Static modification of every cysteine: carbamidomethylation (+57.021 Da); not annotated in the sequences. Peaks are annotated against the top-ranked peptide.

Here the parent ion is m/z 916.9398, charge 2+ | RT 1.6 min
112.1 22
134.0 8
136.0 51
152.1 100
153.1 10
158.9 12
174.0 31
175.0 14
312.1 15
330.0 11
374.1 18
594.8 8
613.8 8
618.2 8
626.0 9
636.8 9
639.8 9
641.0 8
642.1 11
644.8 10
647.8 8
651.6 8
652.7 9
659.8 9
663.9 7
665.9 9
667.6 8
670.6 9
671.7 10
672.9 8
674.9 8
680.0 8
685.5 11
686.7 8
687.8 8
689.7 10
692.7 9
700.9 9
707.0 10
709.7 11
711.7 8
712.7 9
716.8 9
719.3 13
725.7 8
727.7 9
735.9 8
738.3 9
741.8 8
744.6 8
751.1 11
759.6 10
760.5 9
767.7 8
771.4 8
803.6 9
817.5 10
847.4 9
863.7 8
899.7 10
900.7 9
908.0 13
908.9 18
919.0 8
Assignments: 374.1 y3 +AKR | 618.2 y5 +ED | 719.3 y6 +T | 847.4 y7 +K | 817.5 y14++ | 908.0 precursor-H2O++
Peptide call: QADTNQEQAKTEDAKR [99%]
Theoretical neutral mass: 1831.8660 Da
Bond coverage: 5 of 15
Protein: Sec-independent protein translocase protein TatA (tatA, P69430)
Residues: 68-83
Residues the ladder does not order: Q1-A2, D3-A9, E12-D13, A14-R16

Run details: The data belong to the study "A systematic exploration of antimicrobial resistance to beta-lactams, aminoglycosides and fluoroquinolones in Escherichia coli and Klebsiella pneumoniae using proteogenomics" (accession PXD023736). Sample: Escherichia coli. Sample details: material: cell pellet; medium: Mueller-Hinton II broth; time: overnight culture. Proteolysis: trypsin. Mass spectrometer Orbitrap Fusion Lumos, fragmentation HCD. The fragment scans are low resolution (about ±0.5 m/z).